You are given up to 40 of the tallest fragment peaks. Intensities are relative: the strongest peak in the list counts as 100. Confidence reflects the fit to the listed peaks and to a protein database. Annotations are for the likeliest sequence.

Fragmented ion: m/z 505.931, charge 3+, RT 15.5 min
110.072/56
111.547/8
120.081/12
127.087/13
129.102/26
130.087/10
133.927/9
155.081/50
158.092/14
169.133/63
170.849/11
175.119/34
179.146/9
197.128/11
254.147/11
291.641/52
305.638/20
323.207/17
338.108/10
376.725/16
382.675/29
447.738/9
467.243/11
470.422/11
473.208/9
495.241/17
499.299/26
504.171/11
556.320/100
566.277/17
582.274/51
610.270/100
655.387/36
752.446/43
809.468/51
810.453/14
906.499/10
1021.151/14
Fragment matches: 175.12 [y1 +R]; 499.30 [y5]; 556.32 [y6 +G]; 655.39 [y7 +V]; 752.45 [y8 +P]; 376.73 [y8++]; 809.47 [y9 +G]; 473.21 [b5]; 610.27 [b6 +H]; 305.64 [b6++]; 382.68 [b8++ +PG]; 158.09 [y1-NH3]; 582.27 [a6]; 127.09 [internal PG-CO]; 155.08 [internal PG]; 169.13 [internal PV-CO]; 197.13 [internal PV]; 110.07 [imm H]
First choice: DGRSGHPGPVGPAGVR
ID confidence: 99%
Modifications: none; Molecular formula: C63H102N24O20; Explained intensity: 71%; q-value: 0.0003; Source protein: Collagen alpha-2(I) chain (Col1a2, P02466); Residues: 1071-1086; Measured neutral mass: 1514.771 Da; Order taken from the database: D1-G5, P12-V15

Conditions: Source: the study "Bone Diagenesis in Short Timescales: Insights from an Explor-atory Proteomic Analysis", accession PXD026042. The sample originates from Rattus rattus. Experimental condition: material: limb bone; extract: acid-insoluble guanidine hydrochloride extract. Digestion: trypsin. Acquired on Q Exactive HF.